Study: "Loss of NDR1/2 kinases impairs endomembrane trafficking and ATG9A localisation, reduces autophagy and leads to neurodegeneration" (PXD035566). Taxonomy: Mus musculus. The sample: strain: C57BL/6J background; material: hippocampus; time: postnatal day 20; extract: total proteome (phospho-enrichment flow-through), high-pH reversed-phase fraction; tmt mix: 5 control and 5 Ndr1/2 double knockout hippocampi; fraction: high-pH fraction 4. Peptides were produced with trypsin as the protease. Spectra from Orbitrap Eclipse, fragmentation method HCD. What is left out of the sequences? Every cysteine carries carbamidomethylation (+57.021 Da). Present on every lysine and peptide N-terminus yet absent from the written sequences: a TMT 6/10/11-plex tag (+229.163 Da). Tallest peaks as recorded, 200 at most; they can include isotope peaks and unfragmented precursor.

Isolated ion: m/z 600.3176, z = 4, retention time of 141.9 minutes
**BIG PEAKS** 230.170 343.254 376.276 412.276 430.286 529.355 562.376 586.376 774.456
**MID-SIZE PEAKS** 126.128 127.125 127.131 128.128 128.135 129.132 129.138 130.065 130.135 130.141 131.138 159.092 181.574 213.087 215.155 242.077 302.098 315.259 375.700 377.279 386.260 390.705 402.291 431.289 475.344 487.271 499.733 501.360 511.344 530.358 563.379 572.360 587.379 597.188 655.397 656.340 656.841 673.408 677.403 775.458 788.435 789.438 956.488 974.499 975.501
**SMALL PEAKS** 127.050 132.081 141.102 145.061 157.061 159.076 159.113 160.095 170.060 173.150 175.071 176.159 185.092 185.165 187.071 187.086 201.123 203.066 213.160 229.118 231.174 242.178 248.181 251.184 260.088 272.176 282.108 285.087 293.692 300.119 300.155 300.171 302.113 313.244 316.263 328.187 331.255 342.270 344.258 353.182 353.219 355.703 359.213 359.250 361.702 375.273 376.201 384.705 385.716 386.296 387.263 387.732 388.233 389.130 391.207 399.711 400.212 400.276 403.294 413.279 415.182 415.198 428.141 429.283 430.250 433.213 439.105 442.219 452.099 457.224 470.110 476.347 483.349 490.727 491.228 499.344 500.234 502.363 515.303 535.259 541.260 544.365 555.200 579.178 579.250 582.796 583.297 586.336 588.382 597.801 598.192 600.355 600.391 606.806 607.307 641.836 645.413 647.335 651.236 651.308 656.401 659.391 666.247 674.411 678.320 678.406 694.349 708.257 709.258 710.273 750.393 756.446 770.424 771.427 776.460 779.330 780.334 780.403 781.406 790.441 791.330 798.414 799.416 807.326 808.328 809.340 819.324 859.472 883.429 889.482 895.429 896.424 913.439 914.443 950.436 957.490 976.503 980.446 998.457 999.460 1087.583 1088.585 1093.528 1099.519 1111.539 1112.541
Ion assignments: 126.128 reporter; 127.050 int GS-H2O; 127.125 reporter; 127.131 reporter; 128.128 reporter; 128.135 reporter; 129.132 reporter; 129.138 reporter; 130.135 reporter; 130.141 reporter; 131.138 reporter; 145.061 int GS; 159.076 int DA-CO; 159.092 W immonium; 160.095 W immonium iso1; 175.071 int SD-CO; 185.092 int PD-CO; 185.165 int LV-CO; 187.071 int DA; 201.123 int DL-CO; 203.066 int SD; 213.087 int PD; 213.160 int LV; 229.118 int DL; 230.170 whole tag; 231.174 whole tag iso1; 242.077 int GSD-H2O; 260.088 int GSD; 272.176 int IW-CO; 282.108 int PDS-H2O; 300.119 int PDS; 300.155 int ADL; 300.171 int IW; 302.098 int DAD; 315.259 a1; 316.263 a1 iso1; 328.187 int DLV; 343.254 b1; 344.258 b1 iso1; 359.250 y1-NH3; 376.276 y1; 377.279 y1 iso1; 387.732 y5^2; 388.233 y5^2 iso1; 389.130 int SDAD; 402.291 a2; 403.294 a2 iso1; 412.276 b2-H2O; 413.279 b2-H2O iso1; 415.182 int DADL; 430.286 b2; 431.289 b2 iso1; 439.105 int D(al)PDS; 457.224 y6^2; 475.344 y2; 476.347 y2 iso1; 501.360 a3; 502.363 a3 iso1; 511.344 b3-H2O; 529.355 b3; 530.358 b3 iso1; 541.260 y7-H2O^2; 544.365 y3-H2O; 562.376 y3; 563.379 y3 iso1; 586.376 b4; 587.379 b4 iso1; 588.382 b4 iso2; 597.801 y8-H2O^2; 606.806 y8^2; 607.307 y8^2 iso1; 645.413 a5; 647.335 y9-H2O^2; 655.397 b5-H2O; 656.340 y9^2; 656.401 b5-H2O iso1; 656.841 y9^2 iso1; 659.391 y4-H2O; 673.408 b5; 674.411 b5 iso1; 677.403 y4; 678.406 y4 iso1; 756.446 y5-H2O; 770.424 b6-H2O; 771.427 b6-H2O iso1; 774.456 y5; 775.458 y5 iso1; 776.460 y5 iso2; 788.435 b6; 789.438 b6 iso1; 790.441 b6 iso2; 859.472 b7; 895.429 y6-H2O; 913.439 y6; 914.443 y6 iso1; 956.488 b8-H2O; 957.490 b8-H2O iso1; 974.499 b8; 975.501 b8 iso1; 976.503 b8 iso2; 1087.583 b9; 1088.585 b9 iso1; 1099.519 y7
Proposed peptide: ISVGSDADLVIWDPDSVK plus an aluminium ion in place of three protons (+23.958 Da), site not determined
Estimated confidence: strong, 90%
Source protein: Dihydropyrimidinase-related protein 2 (Dpysl2, O08553) | Position in protein: 401-418 | Taxon: Mus musculus | Observed mass: 2397.241 Da